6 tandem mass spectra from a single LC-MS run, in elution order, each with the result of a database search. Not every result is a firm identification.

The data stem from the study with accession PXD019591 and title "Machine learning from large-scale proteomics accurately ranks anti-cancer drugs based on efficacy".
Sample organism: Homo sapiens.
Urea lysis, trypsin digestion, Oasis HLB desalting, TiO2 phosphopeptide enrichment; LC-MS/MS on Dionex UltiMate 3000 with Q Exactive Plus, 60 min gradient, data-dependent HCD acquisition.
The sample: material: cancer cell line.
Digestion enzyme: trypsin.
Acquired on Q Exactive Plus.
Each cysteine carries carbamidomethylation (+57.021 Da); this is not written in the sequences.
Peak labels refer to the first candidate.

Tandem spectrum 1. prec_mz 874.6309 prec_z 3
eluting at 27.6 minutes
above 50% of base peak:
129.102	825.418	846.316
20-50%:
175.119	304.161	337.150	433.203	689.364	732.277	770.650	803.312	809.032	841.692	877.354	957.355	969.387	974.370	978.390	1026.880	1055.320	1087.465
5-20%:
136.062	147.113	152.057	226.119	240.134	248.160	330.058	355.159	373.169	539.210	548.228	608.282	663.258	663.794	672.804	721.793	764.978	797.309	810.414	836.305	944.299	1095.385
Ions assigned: y7-H3PO4 = 846.316, y9-H3PO4 = 1087.465, y2 = 304.161, y8-H3PO4 = 974.370, y3 = 433.203, y8-NH3 = 1055.320, y6-H3PO4 = 732.277, y1 = 175.119, y4 = 548.228, b3-H2O = 355.159, y11++ = 721.793, y11-H3PO4++ = 672.804, y7 = 944.299, y5 = 663.258, y10-H3PO4++ = 608.282, b3 = 373.169
Ranked matches:
  EDKS(ph)DQS(ph)DDEKIQNS(ph)DDEER (90%)
Stretches of unproven order: E1-K3, S4-D9, E10-Q13, N14-S15

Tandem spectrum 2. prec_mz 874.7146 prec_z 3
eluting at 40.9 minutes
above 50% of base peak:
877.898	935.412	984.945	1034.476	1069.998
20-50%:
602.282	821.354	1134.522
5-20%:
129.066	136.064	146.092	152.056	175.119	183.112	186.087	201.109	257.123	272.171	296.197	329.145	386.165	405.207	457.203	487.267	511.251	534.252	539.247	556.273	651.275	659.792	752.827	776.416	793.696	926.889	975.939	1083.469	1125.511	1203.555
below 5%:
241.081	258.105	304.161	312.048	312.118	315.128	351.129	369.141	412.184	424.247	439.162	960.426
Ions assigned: y17-H3PO4++ = 984.945, y18-H3PO4++ = 1034.476, y19-H3PO4++ = 1069.998, y15-H3PO4++ = 877.898, y16-H3PO4++ = 935.412, y10-H3PO4++ = 602.282, y20-H3PO4++ = 1134.522, y14-H3PO4++ = 821.354, y4 = 534.252, y13-H3PO4++ = 752.827, b3 = 257.123, b5 = 457.203, y15++ = 926.889, y10-H3PO4 = 1203.555, y1 = 175.119, b2 = 129.066, b4 = 386.165, int. GQ = 186.087, y11-H3PO4++ = 659.792, y10++ = 651.275, y18++ = 1083.469, b6 = 556.273, int. QEA = 329.145, b6-NH3 = 539.247, y3 = 405.207, b4-NH3 = 369.141, y8-H3PO4 = 960.426, int. GQE = 315.128, y2 = 304.161
Ranked matches:
  AGQEAVVDLHADDSRIS(ph)EDETER (95%)
Stretches of unproven order: A1-G2, V7-D8, L9-D13, S14-D19

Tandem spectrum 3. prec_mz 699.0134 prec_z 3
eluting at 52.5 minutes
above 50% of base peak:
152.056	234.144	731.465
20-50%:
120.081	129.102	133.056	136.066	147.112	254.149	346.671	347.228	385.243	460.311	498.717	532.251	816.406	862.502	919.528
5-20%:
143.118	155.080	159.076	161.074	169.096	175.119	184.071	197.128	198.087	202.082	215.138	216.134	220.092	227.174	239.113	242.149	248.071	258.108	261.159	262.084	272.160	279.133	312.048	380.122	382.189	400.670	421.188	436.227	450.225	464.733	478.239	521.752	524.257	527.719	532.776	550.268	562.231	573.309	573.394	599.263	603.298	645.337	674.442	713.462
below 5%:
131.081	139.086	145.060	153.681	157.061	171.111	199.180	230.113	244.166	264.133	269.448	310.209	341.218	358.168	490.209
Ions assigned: y7 = 731.465, y2 = 234.144, y9 = 919.528, y3 = 347.228, y1-H2O = 129.102, y8 = 862.502, y1 = 147.112, y4 = 460.311, int. GTLL = 385.243, int. GTL-H2O = 254.149, y5 = 573.394, y6 = 674.442, int. GTL = 272.160, y2-H2O = 216.134, int. GSG-H2O = 184.071, int. GSG = 202.082, b7-NH3++ = 400.670, b2 = 242.149
Ranked matches:
  QLTHS(ph)LGGGTGSGMGTLLISK (60%)
  QLTHSLGGGT(ph)GSGMGTLLISK (15%)
  QLT(ph)HSLGGGTGSGMGTLLISK (15%)
  QLTHSLGGGTGS(ph)GMGTLLISK (5%)
The fragments leave the site open.

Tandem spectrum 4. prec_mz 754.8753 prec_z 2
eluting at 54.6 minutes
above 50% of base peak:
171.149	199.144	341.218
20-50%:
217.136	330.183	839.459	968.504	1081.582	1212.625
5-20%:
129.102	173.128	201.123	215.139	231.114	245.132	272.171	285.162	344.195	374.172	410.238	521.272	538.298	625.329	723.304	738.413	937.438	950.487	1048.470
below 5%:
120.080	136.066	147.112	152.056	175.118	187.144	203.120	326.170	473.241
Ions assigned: y3 = 341.218, b2 = 199.144, a2 = 171.149, y9-H3PO4 = 968.504, int. ML-CO = 217.136, y8-H3PO4 = 839.459, b3 = 330.183, y10-H3PO4 = 1081.582, y11-H3PO4 = 1212.625, y6 = 723.304, y6-H3PO4 = 625.329, y9-H2O = 1048.470, y4-H3PO4 = 410.238, y8 = 937.438, int. ML = 245.132, y7-H3PO4 = 738.413, int. LS-CO = 173.128, int. LS = 201.123, int. MLE = 374.172, int. TL = 215.139, y5-H3PO4 = 538.298, int. VM = 231.114, y1-H2O = 129.102, int. VMLE = 473.241, y1 = 147.112, int. VM-CO = 203.120, int. TL-CO = 187.144
Ranked matches:
  VVMLETLSQS(ph)PPK (98%)
Stretches of unproven order: L4-E5, T6-L7, S8-S10

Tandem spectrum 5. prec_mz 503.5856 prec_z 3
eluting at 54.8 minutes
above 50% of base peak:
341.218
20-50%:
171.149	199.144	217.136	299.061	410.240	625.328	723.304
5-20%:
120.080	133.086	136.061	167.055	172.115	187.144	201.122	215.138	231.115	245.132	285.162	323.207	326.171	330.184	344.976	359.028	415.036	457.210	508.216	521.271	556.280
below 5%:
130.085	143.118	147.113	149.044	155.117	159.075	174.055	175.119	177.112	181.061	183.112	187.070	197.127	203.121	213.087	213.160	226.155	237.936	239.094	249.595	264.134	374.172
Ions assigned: y3 = 341.218, a2 = 171.149, y6-H3PO4 = 625.328, int. ML-CO = 217.136, y6 = 723.304, b2 = 199.144, y4-H3PO4 = 410.240, int. ML = 245.132, b3 = 330.184, int. VM = 231.115, int. TL-CO = 187.144, int. TL = 215.138, y3-H2O = 323.207, y4 = 508.216, int. LS = 201.122, y1 = 147.113, y2-H2O = 226.155, int. MLE = 374.172, int. VM-CO = 203.121, y1-NH3 = 130.085, int. TL-H2O = 197.127, int. LS-H2O = 183.112
Ranked matches:
  VVMLETLSQS(ph)PPK (99%)
Stretches of unproven order: L4-L7, S8-Q9

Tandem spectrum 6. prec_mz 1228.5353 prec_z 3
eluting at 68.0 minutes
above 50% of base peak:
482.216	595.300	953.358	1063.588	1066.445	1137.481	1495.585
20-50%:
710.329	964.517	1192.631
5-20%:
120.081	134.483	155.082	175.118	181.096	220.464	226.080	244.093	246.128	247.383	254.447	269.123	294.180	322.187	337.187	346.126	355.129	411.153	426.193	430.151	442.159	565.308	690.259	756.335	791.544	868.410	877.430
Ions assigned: y8 = 1137.481, y3 = 482.216, y6 = 953.358, y4 = 595.300, y7 = 1066.445, b10 = 1063.588, y11 = 1495.585, y5 = 710.329, b9 = 964.517, b11 = 1192.631, y1 = 175.118, b16-NH3++ = 868.410, b3-H2O = 269.123, int. TDE = 346.126, int. EN = 244.093, y2 = 322.187, int. EN-H2O = 226.080, F immonium = 120.081
Ranked matches:
  NATLSVHQLVENTDETYCIDNEALY(ph)DICFR (90%)
Stretches of unproven order: N1-L9, N12-I19, D20-E22